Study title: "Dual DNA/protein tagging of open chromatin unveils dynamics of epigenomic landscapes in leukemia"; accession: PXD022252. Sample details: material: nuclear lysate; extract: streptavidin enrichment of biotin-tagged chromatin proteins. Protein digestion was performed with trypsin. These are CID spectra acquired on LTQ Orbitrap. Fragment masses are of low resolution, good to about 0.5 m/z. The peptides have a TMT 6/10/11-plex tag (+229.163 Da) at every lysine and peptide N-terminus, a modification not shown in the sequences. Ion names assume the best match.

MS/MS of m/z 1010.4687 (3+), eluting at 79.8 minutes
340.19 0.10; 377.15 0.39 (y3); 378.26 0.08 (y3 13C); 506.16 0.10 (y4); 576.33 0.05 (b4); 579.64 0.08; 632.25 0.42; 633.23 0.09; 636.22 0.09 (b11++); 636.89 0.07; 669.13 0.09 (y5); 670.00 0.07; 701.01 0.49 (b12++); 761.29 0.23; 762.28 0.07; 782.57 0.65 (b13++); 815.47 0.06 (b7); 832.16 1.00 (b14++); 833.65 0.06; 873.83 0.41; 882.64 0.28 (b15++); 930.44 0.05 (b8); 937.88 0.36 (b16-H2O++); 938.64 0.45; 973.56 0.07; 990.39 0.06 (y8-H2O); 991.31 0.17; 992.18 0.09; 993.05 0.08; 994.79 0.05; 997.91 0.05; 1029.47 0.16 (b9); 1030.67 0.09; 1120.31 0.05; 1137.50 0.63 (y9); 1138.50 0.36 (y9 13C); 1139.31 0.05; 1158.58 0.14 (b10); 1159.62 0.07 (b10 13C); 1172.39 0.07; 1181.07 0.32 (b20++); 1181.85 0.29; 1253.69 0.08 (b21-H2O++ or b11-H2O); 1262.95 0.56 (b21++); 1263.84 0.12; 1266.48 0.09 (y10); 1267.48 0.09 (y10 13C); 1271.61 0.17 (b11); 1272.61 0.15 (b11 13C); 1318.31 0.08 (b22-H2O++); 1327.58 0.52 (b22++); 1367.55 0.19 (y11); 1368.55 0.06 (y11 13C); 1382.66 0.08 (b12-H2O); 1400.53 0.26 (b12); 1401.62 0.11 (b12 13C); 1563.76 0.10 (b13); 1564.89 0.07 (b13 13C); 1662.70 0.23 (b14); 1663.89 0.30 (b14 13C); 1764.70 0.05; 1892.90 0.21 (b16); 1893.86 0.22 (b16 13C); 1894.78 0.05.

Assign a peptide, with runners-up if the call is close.
1. GSDSPAADVEIEYVTEEPEIYEPNF [0.99]

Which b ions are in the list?
b4, b7, b8, b9, b10, b11, b12, b13, b14, b15, b16, b20, b21 and b22.

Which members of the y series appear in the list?
y3, y4, y5, y9, y10 and y11.

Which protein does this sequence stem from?
Splicing factor 3B subunit 2 (SF3B2, Q13435), residues 359 to 383.

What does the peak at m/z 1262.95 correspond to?
m/z 1262.95 is due to b21++, that is, the first 21 residues (GSDSPAADVEIEYVTEEPEIY), charge 2+.